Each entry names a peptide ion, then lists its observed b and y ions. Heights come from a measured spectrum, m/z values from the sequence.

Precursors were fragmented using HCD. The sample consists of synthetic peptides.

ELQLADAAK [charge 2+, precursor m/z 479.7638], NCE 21
147.11 = 6 [y1]
218.15 = 5 [y2]
243.13 = 17 [b2]
289.19 = 11 [y3]
358.70 = 29 [y7 2+]
371.19 = 10 [b3]
404.21 = 45 [y4]
415.24 = 5 [y8 2+]
475.25 = 100 [y5]
484.28 = 3 [b4]
588.34 = 90 [y6]
716.39 = 46 [y7]

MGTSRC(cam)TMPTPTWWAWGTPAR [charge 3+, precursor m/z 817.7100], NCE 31
175.12 = 19 [y1]
189.07 = 2 [b2]
343.21 = 24 [y3]
397.67 = 5 [b7 2+]
444.26 = 12 [y4]
501.28 = 64 [y5]
533.25 = 3 [b5]
664.83 = 4 [y11 2+]
687.36 = 96 [y6]
758.39 = 100 [y7]
794.33 = 15 [b7]
925.37 = 54 [b8]
944.47 = 66 [y8]
1123.47 = 45 [b10]
1130.55 = 27 [y9]
1231.60 = 12 [y10]
1321.57 = 12 [b12]
1328.65 = 34 [y11]
1507.65 = 7 [b13]
1526.75 = 4 [y13]

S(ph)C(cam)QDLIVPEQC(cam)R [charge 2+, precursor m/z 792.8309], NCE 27
175.12 = 1 [y1]
328.04 = 2 [b2]
335.15 = 1 [y2]
456.09 = 3 [b3]
463.21 = 2 [y3]
571.12 = 6 [b4]
684.21 = 5 [b5]
689.30 = 100 [y5]
788.37 = 53 [y6]
797.29 = 1 [b6]
896.36 = 2 [b7]
901.46 = 22 [y7]
1014.54 = 8 [y8]
1129.57 = 12 [y9]
1257.63 = 2 [y10]

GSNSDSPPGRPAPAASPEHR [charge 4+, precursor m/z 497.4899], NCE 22
145.06 = 19 [b2]
156.59 = 1 [y2 2+]
175.12 = 1 [y1]
259.10 = 5 [b3]
269.64 = 23 [y4 2+]
312.18 = 3 [y2]
313.16 = 12 [y5 2+]
346.14 = 14 [b4]
348.67 = 3 [y6 2+]
432.72 = 10 [y8 2+]
441.22 = 2 [y3]
448.24 = 6 [y13 3+]
461.16 = 8 [b5]
478.22 = 8 [b10 2+]
480.59 = 100 [y14 3+]
509.60 = 62 [y15 3+]
516.76 = 11 [y10 2+]
538.27 = 35 [y4]
547.94 = 46 [y16 3+]
548.19 = 3 [b6]
562.26 = 2 [b12 2+]
576.95 = 65 [y17 3+]
614.97 = 46 [y18 3+]
623.33 = 3 [y12 2+]
625.31 = 9 [y5]
646.30 = 5 [b14 2+]
671.85 = 32 [y13 2+]
681.82 = 9 [b15 2+]
696.34 = 4 [y6]
720.38 = 34 [y14 2+]
725.34 = 3 [b16 2+]
763.89 = 11 [y15 2+]
767.38 = 1 [y7]
821.41 = 7 [y16 2+]
864.43 = 2 [y8]

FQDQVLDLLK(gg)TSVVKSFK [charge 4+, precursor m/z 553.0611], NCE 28
147.11 = 6 [y1]
276.13 = 14 [b2]
381.21 = 5 [y3]
391.16 = 3 [b3]
417.59 = 5 [y10 3+]
448.27 = 7 [y8 2+]
455.28 = 17 [y11 3+]
493.62 = 7 [y12 3+]
509.31 = 6 [y4]
519.22 = 21 [b4]
531.32 = 10 [y13 3+]
569.33 = 49 [y9 2+]
608.38 = 8 [y5]
618.29 = 35 [b5]
625.88 = 51 [y10 2+]
645.37 = 11 [y16 3+]
682.42 = 47 [y11 2+]
688.06 = 4 [y17 3+]
688.38 = 6 [b17 3+]
707.45 = 3 [y6]
739.93 = 100 [y12 2+]
794.48 = 5 [y7]
796.47 = 35 [y13 2+]
846.01 = 20 [y14 2+]
846.40 = 13 [b7]
895.52 = 15 [y8]
959.48 = 8 [b8]

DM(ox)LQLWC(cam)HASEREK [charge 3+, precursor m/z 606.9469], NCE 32
147.11 = 6 [y1]
263.07 = 79 [b2]
276.16 = 2 [y2]
376.15 = 14 [b3]
428.72 = 18 [y7 2+]
432.26 = 8 [y3]
504.21 = 5 [b4]
508.73 = 30 [y8 2+]
561.30 = 5 [y4]
601.77 = 47 [y9 2+]
617.30 = 3 [b5]
648.33 = 26 [y5]
658.31 = 72 [y10 2+]
719.37 = 34 [y6]
722.34 = 45 [y11 2+]
778.89 = 100 [y12 2+]
856.43 = 30 [y7]
1016.46 = 24 [y8]
1202.54 = 13 [y9]
1315.62 = 8 [y10]

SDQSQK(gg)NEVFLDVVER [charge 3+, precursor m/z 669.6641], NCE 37
175.12 = 28 [y1]
203.07 = 16 [b2]
304.16 = 7 [y2]
331.12 = 9 [b3]
403.23 = 17 [y3]
418.16 = 5 [b4]
451.70 = 2 [b7 2+]
502.30 = 53 [y4]
516.22 = 2 [b8 2+]
546.22 = 4 [b5]
617.33 = 71 [y5]
730.41 = 62 [y6]
788.35 = 7 [b6]
877.48 = 100 [y7]
902.40 = 2 [b7]
976.55 = 20 [y8]
1031.44 = 8 [b8]
1105.59 = 6 [y9]
1130.51 = 2 [b9]
1219.63 = 7 [y10]

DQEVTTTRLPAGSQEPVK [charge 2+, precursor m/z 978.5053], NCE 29
147.11 = 29 [y1]
244.09 = 27 [b2]
246.18 = 8 [y2]
343.23 = 100 [y3]
373.14 = 38 [b3]
472.20 = 12 [b4]
472.28 = 11 [y4]
573.25 = 6 [b5]
600.34 = 5 [y5]
687.37 = 7 [y6]
692.38 = 4 [y13 2+]
742.91 = 12 [y14 2+]
744.39 = 7 [y7]
792.44 = 21 [y15 2+]
807.39 = 8 [b15 2+]
855.92 = 3 [b16 2+]
856.96 = 12 [y16 2+]
905.45 = 4 [b17 2+]
912.48 = 40 [y9]
920.99 = 59 [y17 2+]
931.45 = 15 [b8]
1025.56 = 9 [y10]
1044.53 = 26 [b9]
1212.62 = 7 [b11]
1269.64 = 3 [b12]
1356.68 = 3 [b13]
1383.76 = 4 [y13]
1484.81 = 10 [y14]
1613.78 = 9 [b15]

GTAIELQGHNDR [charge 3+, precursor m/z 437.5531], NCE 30
159.08 = 25 [b2]
175.12 = 24 [y1]
230.11 = 4 [b3]
271.13 = 9 [y4 2+]
290.15 = 4 [y2]
299.64 = 12 [y5 2+]
363.67 = 17 [y6 2+]
404.19 = 22 [y3]
420.21 = 43 [y7 2+]
454.24 = 5 [b9 2+]
484.73 = 56 [y8 2+]
541.27 = 46 [y9 2+]
576.79 = 26 [y10 2+]
598.27 = 100 [y5]
726.33 = 55 [y6]
839.41 = 39 [y7]
968.45 = 30 [y8]

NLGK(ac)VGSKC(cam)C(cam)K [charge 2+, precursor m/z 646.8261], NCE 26
147.11 = 6 [y1]
228.13 = 42 [b2]
285.16 = 5 [b3]
307.14 = 18 [y2]
455.26 = 50 [b4]
467.17 = 20 [y3]
504.75 = 12 [y8 2+]
533.26 = 100 [y9 2+]
554.33 = 18 [b5]
589.80 = 40 [y10 2+]
682.30 = 11 [y5]
739.32 = 90 [y6]
838.39 = 78 [y7]
986.51 = 6 [b9]
1008.50 = 18 [y8]
1065.52 = 77 [y9]
1146.54 = 5 [b10]

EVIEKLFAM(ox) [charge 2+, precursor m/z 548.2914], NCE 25
166.05 = 52 [y1]
229.12 = 41 [b2]
237.09 = 43 [y2]
342.20 = 5 [b3]
384.16 = 15 [y3]
434.24 = 57 [y7 2+]
471.24 = 2 [b4]
483.77 = 3 [y8 2+]
497.24 = 10 [y4]
625.34 = 44 [y5]
712.42 = 4 [b6]
754.38 = 92 [y6]
859.49 = 6 [b7]
867.46 = 100 [y7]
930.53 = 6 [b8]
966.53 = 1 [y8]

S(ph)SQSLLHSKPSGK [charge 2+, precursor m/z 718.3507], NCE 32
147.11 = 7 [y1]
204.13 = 15 [y2]
291.17 = 11 [y3]
370.71 = 4 [y7 2+]
383.10 = 8 [b3]
388.22 = 100 [y4]
427.25 = 5 [y8 2+]
470.13 = 6 [b4]
483.79 = 6 [y9 2+]
516.31 = 21 [y5]
527.31 = 22 [y10 2+]
591.34 = 10 [y11 2+]
603.35 = 51 [y6]
634.85 = 23 [y12 2+]
696.30 = 2 [b6]
740.40 = 72 [y7]
833.36 = 8 [b7]
853.49 = 51 [y8]
966.57 = 19 [y9]
1048.48 = 7 [b9]
1053.61 = 58 [y10]

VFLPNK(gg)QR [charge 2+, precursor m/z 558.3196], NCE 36
175.12 = 5 [y1]
247.14 = 37 [b2]
303.18 = 3 [y2]
360.23 = 1 [b3]
378.71 = 28 [y5 2+]
435.25 = 2 [y6 2+]
545.32 = 5 [y3]
659.36 = 14 [y4]
756.41 = 100 [y5]
869.50 = 21 [y6]
1016.56 = 3 [y7]